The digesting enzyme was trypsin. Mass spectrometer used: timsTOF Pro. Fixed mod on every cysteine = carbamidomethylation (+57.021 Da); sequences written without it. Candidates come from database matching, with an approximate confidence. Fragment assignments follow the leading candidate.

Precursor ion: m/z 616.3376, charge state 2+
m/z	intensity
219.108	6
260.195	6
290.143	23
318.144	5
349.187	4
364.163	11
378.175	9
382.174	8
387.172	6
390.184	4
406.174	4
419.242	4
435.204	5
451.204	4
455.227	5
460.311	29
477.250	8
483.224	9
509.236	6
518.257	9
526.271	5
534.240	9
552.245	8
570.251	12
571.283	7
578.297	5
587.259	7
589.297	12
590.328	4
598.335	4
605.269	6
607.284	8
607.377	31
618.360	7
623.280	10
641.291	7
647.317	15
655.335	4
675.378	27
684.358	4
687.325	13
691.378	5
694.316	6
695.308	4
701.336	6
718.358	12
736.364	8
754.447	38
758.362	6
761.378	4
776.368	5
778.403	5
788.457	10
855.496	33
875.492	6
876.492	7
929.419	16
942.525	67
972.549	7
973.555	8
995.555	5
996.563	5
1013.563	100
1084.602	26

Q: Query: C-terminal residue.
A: K, that is, lysine.

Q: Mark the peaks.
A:
260.195 y2
460.311 y4
607.377 y5
754.447 y6
855.496 y7
942.525 y8
1013.563 y9
1084.602 y10
419.242 y7-H2O(2+)
995.555 y9-H2O
607.284 b6-H2O
364.163 int(FFS-H2O)
382.174 int(FFS)
483.224 int(STFF)
996.563 y9-H2O+i

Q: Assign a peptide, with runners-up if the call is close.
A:
  FAASTFFSILK - very strong

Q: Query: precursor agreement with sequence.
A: Error in ppm: -3.4 (calculated m/z 616.3397).

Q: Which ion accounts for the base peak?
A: At m/z 1013.563: y9, corresponding to the last 9 residues (ASTFFSILK), charge 1+.

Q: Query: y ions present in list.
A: y2, y4, y5, y6, y7, y8, y9 and y10.